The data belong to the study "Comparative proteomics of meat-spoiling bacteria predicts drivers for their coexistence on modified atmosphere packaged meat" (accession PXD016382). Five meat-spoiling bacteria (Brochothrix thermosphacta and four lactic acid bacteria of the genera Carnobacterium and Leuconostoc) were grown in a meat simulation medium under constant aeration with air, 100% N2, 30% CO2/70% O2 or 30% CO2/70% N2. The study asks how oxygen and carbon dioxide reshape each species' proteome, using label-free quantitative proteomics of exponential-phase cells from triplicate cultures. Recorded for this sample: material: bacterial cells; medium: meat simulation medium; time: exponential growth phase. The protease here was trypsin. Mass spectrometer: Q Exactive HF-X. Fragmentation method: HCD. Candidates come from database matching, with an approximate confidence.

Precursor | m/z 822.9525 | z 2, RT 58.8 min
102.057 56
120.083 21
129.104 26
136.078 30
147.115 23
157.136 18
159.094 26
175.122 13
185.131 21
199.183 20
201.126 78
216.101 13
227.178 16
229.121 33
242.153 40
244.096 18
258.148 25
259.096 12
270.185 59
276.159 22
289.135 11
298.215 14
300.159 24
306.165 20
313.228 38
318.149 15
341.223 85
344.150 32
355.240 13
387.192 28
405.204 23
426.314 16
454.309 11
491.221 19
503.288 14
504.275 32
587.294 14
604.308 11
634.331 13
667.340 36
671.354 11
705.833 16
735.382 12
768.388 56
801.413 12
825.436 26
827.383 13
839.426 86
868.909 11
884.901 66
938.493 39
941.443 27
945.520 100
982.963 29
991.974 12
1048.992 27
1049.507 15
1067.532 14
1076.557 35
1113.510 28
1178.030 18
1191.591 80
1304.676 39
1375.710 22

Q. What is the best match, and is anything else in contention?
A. VGIAIDMPLTMEVQK
P(correct): 99%

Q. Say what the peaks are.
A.
- y1, 147.115
- y4, 503.288
- y5, 634.331
- y6, 735.382
- y8, 945.520
- y9, 1076.557
- y10, 1191.591
- y11, 1304.676
- y12, 1375.710
- b3, 270.185
- b4, 341.223
- b5, 454.309
- y2-NH3, 258.148
- y10-H2O++, 587.294
- a2, 129.104
- a4, 313.228
- a5, 426.314
- internal GIA, 242.153
- internal IAI, 298.215
- internal AID, 300.159
- internal GIAI, 355.240
- internal PLTMEV, 671.354
- E immonium, 102.057
Likely co-fragmented peptide: DIDFLFEHQHQWGDLTNEEVATYVEEK [z=4] - b2 229.121, y2 276.159, b3 344.150, y3 405.204, b4 491.221, y4 504.275, b5 604.308, y5 667.340, y6 768.388, y7 839.426, y8 938.493